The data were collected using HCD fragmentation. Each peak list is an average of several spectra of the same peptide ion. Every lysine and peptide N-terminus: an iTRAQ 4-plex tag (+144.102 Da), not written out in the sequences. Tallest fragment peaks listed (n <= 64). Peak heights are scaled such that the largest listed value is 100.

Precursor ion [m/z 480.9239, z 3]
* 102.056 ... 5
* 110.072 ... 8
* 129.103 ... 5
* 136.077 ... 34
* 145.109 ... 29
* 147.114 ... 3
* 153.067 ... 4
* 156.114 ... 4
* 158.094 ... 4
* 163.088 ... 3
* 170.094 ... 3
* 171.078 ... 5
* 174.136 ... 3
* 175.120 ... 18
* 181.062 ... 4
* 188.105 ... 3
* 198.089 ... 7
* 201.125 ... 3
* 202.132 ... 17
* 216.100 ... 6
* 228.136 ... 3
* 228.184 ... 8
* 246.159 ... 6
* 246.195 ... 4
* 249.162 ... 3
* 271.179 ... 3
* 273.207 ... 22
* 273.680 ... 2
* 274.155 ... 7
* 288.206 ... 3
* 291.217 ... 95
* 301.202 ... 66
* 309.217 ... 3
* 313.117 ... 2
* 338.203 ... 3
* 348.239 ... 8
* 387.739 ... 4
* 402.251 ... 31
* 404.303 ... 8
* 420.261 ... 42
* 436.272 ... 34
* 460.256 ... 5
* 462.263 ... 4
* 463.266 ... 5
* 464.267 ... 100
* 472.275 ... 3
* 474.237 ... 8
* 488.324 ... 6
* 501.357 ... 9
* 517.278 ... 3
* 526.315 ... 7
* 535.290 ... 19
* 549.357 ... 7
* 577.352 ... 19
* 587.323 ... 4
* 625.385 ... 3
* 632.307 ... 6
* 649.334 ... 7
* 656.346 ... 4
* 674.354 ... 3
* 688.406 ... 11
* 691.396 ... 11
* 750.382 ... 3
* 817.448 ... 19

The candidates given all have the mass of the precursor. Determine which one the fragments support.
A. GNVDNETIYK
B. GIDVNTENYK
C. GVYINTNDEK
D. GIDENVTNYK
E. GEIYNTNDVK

Choose C, GVYINTNDEK. How many b and y ions does each candidate match? 2 for A, 2 for B, 10 for C, 2 for D and 2 for E.

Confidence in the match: confident
Interpreted peaks: y(1) = 291.217 | y(2) = 420.261 | y(3) = 535.290 | y(4) = 649.334 | y(5) = 750.382 | b(1) = 202.132 | b(2) = 301.202 | b(3) = 464.267 | b(4) = 577.352 | b(5) = 691.396 | y(2)-H2O = 402.251 | y(3)-H2O = 517.278 | y(4)-NH3 = 632.307 | a(1) = 174.136 | a(2) = 273.207 | a(3) = 436.272 | a(4) = 549.357 | internal NT-CO = 188.105 | internal NT-H2O = 198.089 | internal NT = 216.100 | internal IN = 228.136 | immonium E = 102.056 | immonium Y = 136.077 | intact tag = 145.109